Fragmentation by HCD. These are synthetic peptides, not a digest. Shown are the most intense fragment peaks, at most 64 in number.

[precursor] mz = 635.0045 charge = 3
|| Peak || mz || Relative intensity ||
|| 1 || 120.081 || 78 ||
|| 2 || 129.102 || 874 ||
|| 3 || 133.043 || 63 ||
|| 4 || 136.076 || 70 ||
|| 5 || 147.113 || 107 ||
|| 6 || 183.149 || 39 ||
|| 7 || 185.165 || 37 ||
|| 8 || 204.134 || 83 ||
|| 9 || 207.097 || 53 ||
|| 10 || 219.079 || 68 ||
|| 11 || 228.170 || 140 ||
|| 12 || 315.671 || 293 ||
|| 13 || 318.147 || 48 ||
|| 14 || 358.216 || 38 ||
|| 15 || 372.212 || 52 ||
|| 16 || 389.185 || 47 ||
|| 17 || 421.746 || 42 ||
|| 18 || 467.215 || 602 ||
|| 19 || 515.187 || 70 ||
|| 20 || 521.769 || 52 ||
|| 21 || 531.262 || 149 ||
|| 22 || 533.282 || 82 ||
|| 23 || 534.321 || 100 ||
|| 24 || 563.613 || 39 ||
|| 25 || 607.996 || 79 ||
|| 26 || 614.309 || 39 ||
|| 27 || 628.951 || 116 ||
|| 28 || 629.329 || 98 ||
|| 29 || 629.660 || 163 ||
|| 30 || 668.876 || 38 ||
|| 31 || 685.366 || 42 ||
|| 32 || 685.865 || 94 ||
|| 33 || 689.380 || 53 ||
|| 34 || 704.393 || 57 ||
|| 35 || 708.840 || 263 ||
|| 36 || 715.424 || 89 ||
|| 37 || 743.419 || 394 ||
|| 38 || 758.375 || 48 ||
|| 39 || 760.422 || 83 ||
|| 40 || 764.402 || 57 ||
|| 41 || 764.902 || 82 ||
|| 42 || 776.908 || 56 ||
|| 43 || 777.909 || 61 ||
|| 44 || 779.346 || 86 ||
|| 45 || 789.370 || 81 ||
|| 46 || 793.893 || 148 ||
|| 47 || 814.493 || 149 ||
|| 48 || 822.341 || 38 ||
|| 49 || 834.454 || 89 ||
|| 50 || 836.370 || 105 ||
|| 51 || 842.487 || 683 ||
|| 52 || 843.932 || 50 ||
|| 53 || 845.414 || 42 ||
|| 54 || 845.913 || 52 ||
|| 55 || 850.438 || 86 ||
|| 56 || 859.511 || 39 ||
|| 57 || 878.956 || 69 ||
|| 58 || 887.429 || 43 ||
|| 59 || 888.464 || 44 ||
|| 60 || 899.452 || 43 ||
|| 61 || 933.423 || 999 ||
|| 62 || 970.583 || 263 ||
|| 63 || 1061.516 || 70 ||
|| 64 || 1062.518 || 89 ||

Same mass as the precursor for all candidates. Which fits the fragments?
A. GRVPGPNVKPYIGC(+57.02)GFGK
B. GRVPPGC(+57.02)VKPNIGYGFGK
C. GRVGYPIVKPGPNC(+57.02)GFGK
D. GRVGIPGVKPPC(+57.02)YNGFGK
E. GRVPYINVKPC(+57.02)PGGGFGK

Which one? C, GRVGYPIVKPGPNC(+57.02)GFGK.

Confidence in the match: very strong, 99%
Explained peaks: 933.423 = y9+; 129.102 = y1-H2O+; 842.487 = b8+; 467.215 = y9++; 743.419 = b7+; 315.671 = b6++; 970.583 = b9+; 629.660 = precursor-NH3+++ 13C; 531.262 = y10++; 814.493 = a8+; 228.170 = int(VK); 147.113 = y1+; 836.370 = y8+; 534.321 = b10++; 629.329 = precursor-NH3+++; 685.865 = y13++; 715.424 = a7+; 1062.518 = y10+ 13C; 850.438 = b16++; 779.346 = y7+; 204.134 = y2+; 533.282 = b5+; 120.081 = imm F; 1061.516 = y10+; 136.076 = imm Y; 878.956 = b17++; 133.043 = imm C(cam); 776.908 = b15++; 372.212 = b7++; 421.746 = b8++